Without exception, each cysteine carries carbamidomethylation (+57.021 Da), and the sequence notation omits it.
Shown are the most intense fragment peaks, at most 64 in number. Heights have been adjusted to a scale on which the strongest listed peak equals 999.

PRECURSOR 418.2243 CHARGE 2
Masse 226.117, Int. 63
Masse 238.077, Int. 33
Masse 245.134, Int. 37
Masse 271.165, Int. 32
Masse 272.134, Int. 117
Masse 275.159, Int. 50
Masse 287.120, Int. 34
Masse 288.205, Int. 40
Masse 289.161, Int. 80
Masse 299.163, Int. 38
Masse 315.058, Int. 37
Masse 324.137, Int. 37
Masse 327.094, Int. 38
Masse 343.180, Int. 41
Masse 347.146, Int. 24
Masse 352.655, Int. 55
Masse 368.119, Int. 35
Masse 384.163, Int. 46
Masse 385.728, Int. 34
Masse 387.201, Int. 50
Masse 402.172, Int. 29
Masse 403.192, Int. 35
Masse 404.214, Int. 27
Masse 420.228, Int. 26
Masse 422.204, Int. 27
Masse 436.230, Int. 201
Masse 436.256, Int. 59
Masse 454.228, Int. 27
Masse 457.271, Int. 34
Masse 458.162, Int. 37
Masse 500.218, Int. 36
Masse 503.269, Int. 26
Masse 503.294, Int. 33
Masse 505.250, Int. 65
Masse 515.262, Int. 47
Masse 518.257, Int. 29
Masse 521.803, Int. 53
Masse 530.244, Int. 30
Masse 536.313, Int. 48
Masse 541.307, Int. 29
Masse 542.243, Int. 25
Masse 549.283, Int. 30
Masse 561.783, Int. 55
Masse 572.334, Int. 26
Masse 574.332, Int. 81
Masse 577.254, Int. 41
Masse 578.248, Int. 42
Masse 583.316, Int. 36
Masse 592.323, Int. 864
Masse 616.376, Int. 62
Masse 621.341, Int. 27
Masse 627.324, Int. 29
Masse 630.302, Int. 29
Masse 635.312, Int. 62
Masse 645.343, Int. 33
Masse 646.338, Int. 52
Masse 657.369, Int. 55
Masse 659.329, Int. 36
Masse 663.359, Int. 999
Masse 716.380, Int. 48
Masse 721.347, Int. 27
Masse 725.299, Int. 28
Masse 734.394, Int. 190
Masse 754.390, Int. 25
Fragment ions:
663.359,y6
592.323,y5
436.230,y3
734.394,y7
272.134,y2-NH3
289.161,y2
226.117,b3-H2O
646.338,y6-NH3
Possible peptides:
#1 TAAGVFNR (99%)
Modifications: none | Formula: C36H58N12O11 | Calculated mass: 834.4348 Da | Cleavages seen: 5 of 7 | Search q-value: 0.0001 | Protein match: Cell division protein FtsL (ftsL, A0A0H3CB25) | Species: Caulobacter vibrioides | Observed mass: 834.434 Da

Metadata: The biological source of the sample is Caulobacter vibrioides NA1000. Sample conditions: strain: NA1000; material: whole cells. Protein digestion was performed with trypsin. Analysis was carried out on timsTOF Pro.